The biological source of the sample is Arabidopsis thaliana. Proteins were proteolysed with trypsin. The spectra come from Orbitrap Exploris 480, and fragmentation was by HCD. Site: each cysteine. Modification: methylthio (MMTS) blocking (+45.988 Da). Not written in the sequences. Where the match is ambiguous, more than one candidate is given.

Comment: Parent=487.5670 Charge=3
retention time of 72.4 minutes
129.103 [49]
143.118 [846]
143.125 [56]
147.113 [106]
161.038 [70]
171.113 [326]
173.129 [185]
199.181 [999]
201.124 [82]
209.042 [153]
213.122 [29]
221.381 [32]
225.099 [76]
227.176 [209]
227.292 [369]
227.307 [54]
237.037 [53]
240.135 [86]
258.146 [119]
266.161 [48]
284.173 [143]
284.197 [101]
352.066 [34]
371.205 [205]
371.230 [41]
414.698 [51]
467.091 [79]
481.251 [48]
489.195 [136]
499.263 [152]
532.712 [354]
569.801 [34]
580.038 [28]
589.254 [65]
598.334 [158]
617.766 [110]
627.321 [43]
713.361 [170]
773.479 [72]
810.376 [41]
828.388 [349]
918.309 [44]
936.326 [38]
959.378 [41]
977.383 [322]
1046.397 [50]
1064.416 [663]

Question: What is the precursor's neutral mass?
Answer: Subtract 1.00728 from the m/z and multiply the result by 3: 1459.679 Da.

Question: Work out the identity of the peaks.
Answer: y(1) +K (147.113) | y(2) +H (284.173) | y(3) +S (371.205) | y(4) +Q (499.263) | y(5) +V (598.334) | y(6) +D (713.361) | y(7) +D (828.388) | y(7)(2+) (414.698) | y(8) +C (977.383) | y(8)(2+) (489.195) | y(9) +S (1064.416) | y(9)(2+) (532.712) | y(10)(2+) +L (589.254) | y(11)(2+) +G (617.766) | b(2) +LL (227.176) | b(3) +G (284.197) | y(1)-18 (129.103) | y(2)-18 (266.161) | y(4)-18 (481.251) | y(7)-18 (810.376) | y(8)-18 (959.378) | y(9)-18 (1046.397) | a(2) (199.181) | int LG-28 (143.118) | int LG (171.113) | int LS-28 (173.129) | int LS (201.124) | int SC-28 (209.042) | int SH (225.099) | int SC (237.037) | int GLS-18 (240.135) | int GLS (258.146) | int SCD (352.066) | int LGLS (371.230) | int SCDD (467.091)

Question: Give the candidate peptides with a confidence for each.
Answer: LLGLSCDDVQSHK
Assignment confidence: firm, 99%

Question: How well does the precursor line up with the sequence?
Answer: Theoretical m/z 487.5673; mass error -0.5 ppm.

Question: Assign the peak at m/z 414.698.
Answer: Peak at m/z 414.698, assigned y(7)(2+): the last 7 residues (DDVQSHK), charge 2+.

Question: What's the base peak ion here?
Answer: m/z 199.181 is a(2): the first 2 residues (LL), charge 1+, minus CO.

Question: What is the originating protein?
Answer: 1-Cys peroxiredoxin PER1 (PER1, O04005), residues 67 to 79 (other genes whose proteins hold it: 1).